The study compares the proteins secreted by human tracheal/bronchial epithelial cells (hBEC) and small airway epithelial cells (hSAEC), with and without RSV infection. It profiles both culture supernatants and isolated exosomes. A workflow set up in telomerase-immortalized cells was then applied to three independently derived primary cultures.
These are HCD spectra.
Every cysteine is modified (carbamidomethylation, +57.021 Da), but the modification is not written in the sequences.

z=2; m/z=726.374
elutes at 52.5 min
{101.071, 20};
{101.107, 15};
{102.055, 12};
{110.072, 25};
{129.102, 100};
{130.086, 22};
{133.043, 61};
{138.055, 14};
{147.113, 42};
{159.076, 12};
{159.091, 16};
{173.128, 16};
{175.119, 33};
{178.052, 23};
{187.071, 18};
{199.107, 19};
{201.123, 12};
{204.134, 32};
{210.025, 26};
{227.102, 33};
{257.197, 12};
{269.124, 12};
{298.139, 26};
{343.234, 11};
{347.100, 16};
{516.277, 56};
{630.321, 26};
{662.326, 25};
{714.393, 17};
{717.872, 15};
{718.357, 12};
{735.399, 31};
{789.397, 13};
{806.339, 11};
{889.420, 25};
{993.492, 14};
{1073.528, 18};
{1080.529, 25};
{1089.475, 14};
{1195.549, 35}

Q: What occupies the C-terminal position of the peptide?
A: Arginine, i.e. R.

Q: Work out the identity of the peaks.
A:
* 175.119 = y(1) +R
* 789.397 = y(6)
* 993.492 = y(8) +GF
* 1080.529 = y(9) +S
* 1195.549 = y(10) +D
* 662.326 = y(11)^2 +K
* 257.197 = b(2) +KK
* 516.277 = b(5) +DSG
* 101.107 = a(1)
* 101.071 = imm Q

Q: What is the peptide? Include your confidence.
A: KKDSGFQMNQLR - high

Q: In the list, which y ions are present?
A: y1, y6, y8, y9, y10 and y11.

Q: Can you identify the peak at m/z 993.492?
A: The annotation at m/z 993.492 is y(8), which stands for the last 8 residues (GFQMNQLR), charge 1+.